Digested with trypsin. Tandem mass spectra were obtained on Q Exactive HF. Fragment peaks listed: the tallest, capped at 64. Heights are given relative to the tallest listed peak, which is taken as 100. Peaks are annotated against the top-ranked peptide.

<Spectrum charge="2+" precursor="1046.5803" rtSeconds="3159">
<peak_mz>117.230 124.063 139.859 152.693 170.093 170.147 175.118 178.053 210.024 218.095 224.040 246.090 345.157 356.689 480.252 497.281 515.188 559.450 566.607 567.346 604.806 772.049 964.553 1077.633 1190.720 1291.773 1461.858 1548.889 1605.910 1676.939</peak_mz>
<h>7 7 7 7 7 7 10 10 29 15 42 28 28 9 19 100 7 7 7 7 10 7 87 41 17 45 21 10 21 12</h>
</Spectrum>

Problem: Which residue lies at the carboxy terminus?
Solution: Arginine, R.

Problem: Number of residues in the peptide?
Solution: 21 residues long.

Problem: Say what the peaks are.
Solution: 175.12 = y1 +R; 497.28 = y4 +PPQ; 964.55 = y9; 1077.63 = y10 +L; 1190.72 = y11 +L; 1291.77 = y12 +T; 1461.86 = y14 +GI; 1548.89 = y15 +S; 1605.91 = y16 +G; 1676.94 = y17 +A; 246.09 = b2 +NM; 345.16 = b3 +V; 480.25 = y4-NH3; 218.10 = a2

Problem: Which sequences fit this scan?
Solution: NMVAAGSGITLLPSLAVPPQR, confident, 99%